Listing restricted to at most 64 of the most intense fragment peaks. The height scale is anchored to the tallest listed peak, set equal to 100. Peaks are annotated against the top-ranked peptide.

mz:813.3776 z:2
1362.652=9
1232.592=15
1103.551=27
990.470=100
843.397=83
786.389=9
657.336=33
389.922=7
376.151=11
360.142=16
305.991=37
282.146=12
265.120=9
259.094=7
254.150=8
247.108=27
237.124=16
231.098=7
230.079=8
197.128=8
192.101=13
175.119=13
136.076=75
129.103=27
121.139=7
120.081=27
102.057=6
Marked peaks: [(990.470, "y8"), (843.397, "y7"), (136.076, "Imm-Y"), (657.336, "y5"), (120.081, "Imm-F"), (247.108, "b2-H2O"), (1103.551, "y9"), (237.124, "a2"), (360.142, "TEE internal"), (1232.592, "y10"), (175.119, "y1"), (376.151, "b3-H2O"), (265.120, "b2"), (786.389, "y6"), (259.094, "EE internal"), (231.098, "TE internal"), (102.057, "Imm-E")]
Ranked matches:
1. YTEELFGEGYVYR | firm
Modifications: none
Chemical formula: C76H104N16O24
Cleavages seen: 8 of 12
Protein's organism: Clostridioides difficile
Precursor neutral mass: 1624.741 Da
Stretches of unproven order: Y1-T2, G9-Y12

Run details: The sample comes from Clostridioides difficile 630. Recorded for this sample: strain: 630; material: spores; extract: total spore proteins, urea 8 M. enzyme=trypsin. Instrument: Q Exactive HF (fragmentation by HCD).